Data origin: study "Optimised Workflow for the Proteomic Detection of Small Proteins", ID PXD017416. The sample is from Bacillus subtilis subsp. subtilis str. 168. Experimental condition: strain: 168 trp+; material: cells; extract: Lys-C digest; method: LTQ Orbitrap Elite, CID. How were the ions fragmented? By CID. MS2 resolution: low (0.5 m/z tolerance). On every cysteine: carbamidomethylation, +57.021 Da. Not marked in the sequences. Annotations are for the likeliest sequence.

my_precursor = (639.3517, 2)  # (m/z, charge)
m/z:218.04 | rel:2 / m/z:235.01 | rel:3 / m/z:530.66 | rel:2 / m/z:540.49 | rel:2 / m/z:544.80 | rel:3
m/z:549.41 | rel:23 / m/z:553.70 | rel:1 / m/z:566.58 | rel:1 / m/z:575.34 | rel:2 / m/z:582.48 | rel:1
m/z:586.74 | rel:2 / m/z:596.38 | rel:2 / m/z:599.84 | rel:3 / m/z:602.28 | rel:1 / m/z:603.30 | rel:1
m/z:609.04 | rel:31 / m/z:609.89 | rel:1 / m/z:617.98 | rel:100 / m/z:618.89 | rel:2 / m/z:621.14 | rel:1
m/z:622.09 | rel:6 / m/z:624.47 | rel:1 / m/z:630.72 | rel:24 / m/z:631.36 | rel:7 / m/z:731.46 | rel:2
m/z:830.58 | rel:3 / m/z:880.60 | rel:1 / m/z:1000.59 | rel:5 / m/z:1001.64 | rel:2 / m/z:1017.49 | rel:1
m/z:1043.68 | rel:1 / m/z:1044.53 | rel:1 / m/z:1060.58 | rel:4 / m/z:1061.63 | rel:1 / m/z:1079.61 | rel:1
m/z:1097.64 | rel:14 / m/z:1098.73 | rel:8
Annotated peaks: 549.41 -> y_10++, 1097.64 -> y_10+, 1098.73 -> y_10+ M+1, 1000.59 -> y_9+, 1060.58 -> b_9+, 830.58 -> y_7+, 1001.64 -> y_9+ M+1, 1061.63 -> b_9+ M+1
Match: [Carbamyl]-HPGIVERVEAK
Probability: 85%
Also possible: another sequence or form (15%)
Modifications: carbamylation on the N-terminus
Calculated monoisotopic mass: 1276.6888 Da
Precursor mass error: +0.0 ppm
Explained intensity: 22%
Source protein: DNA-directed RNA polymerase subunit beta (rpoB, P37870)
Position in protein: 678-688
Measured neutral mass: 1276.689 Da
Order not fixed by the main ion series: G3-I4, V5-E9, A10-K11